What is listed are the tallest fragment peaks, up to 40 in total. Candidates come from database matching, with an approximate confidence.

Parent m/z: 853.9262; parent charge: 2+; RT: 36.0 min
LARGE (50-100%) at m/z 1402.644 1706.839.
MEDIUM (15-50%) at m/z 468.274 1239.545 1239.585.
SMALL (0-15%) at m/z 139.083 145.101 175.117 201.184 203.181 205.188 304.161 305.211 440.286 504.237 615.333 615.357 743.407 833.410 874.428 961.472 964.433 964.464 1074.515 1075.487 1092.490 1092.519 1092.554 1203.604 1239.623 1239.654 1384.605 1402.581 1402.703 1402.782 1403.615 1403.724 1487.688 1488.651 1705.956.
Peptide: (itraq8)-YFQMSLEAEER, confident
Mods: an iTRAQ 8-plex tag on the N-terminus
Precursor error: +5.3 ppm
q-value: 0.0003
Protein: Laminin subunit beta 1 (LAMB1, A0ABI7X5Y1)
Protein's organism: Felis catus
Stretches of unproven order: L6-E7, A8-E9
Explained peaks:
175.12,y1
304.16,y2
305.21,cleaved tag
440.29,a1
468.27,b1
504.24,y4
615.33,b2
743.41,b3
833.41,y7
874.43,b4
961.47,b5
964.43,y8
1075.49,y9-17
1092.49,y9
1203.60,b7
1239.59,y10

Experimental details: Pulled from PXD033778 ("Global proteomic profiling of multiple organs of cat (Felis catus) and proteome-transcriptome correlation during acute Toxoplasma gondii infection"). The sample was obtained from Felis catus. Cats were orally infected with Toxoplasma gondii PRU cysts or given PBS, and six organs were harvested on day 7 post-infection. iTRAQ 8-plex proteomics compared infected and control cats in each organ. The sample: time: 7 days post-infection. Proteins were proteolysed with trypsin. Measured on TripleTOF 5600.